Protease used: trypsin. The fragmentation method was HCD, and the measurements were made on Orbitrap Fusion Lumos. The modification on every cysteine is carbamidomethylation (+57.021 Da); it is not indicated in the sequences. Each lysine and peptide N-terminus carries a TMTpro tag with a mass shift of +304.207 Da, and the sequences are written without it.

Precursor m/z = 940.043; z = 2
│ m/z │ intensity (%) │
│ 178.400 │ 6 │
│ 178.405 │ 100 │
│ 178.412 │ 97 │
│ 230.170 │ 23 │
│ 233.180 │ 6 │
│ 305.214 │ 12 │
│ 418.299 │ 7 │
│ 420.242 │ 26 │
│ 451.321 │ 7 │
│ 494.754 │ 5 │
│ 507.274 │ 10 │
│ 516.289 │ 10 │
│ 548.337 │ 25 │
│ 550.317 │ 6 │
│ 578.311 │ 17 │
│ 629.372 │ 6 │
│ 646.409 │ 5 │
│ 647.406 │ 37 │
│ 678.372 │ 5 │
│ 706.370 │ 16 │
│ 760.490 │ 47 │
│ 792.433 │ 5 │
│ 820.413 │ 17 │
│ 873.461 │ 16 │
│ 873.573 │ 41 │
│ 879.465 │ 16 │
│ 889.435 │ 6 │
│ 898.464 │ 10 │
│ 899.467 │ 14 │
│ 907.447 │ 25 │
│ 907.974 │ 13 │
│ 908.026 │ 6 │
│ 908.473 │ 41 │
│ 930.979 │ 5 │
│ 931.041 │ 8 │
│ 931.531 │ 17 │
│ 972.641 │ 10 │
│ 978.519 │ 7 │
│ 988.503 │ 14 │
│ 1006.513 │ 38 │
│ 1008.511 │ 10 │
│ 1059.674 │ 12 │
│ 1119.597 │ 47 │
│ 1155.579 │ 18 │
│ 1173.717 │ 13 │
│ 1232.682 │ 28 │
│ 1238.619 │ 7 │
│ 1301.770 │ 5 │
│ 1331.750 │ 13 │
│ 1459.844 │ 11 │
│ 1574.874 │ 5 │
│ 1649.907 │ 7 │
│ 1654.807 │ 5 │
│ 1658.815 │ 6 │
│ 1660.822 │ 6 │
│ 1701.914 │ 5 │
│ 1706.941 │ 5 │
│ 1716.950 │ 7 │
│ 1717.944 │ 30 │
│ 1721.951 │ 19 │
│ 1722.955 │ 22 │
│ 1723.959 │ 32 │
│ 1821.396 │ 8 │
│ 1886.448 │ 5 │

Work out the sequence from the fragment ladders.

Precursor neutral mass is 1878.071 Da (m/z 940.043, charge state 2+).

y series | from C-terminus | start H2O + H+ (19.018):
y1 451.321: +432.303 = K(+304.21)
y2 548.337: +97.016 = D(-18.01)
y3 647.406: +99.069 = V
y4 760.490: +113.084 = L/I
y5 873.573: +113.083 = L/I
y6 972.641: +99.068 = V
y7 1059.674: +87.033 = S
y8 1173.717: +114.043 = N
y9 1301.770: +128.053 = Q
y11 1459.844: +158.074 = maybe A + S, or G + T; order not shown
The gap from the last y ion to the whole peptide (MH+) is 419.23, which corresponds to D with the terminal +304.21

Reading from the N-terminal end, the b series starts at a proton (1.007):
b1 420.242: +419.235 = D with the terminal +304.21
b2 507.274: +87.032 = S
b3 578.311: +71.037 = A
b4 706.370: +128.059 = Q
b5 820.413: +114.043 = N
b6 907.447: +87.034 = S
b7 1006.513: +99.066 = V
b8 1119.597: +113.084 = L/I
b9 1232.682: +113.085 = L/I
b10 1331.750: +99.068 = V
End of the b ladder to MH+ - H2O: 529.32 = a gap (residues unknown)

It matches DSAQNSVIIVD(-18.01)K, which is 1878.071 Da by calculation. Note that the steps do not separate L from I.

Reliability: good
Ions assigned: 305.214 tag ion | 420.242 b(1) | 451.321 y(1) | 507.274 b(2) | 548.337 y(2) | 550.317 a(3) | 578.311 b(3) | 647.406 y(3) | 678.372 a(4) | 706.370 b(4) | 760.490 y(4) | 820.413 b(5) | 873.573 y(5) | 889.435 b(6)-18 | 907.447 b(6) | 931.041 precursor-18^2 | 931.531 precursor-17^2 | 972.641 y(6) | 978.519 a(7) | 988.503 b(7)-18 | 1006.513 b(7) | 1059.674 y(7) | 1119.597 b(8) | 1173.717 y(8) | 1232.682 b(9) | 1301.770 y(9) | 1331.750 b(10) | 1459.844 y(11)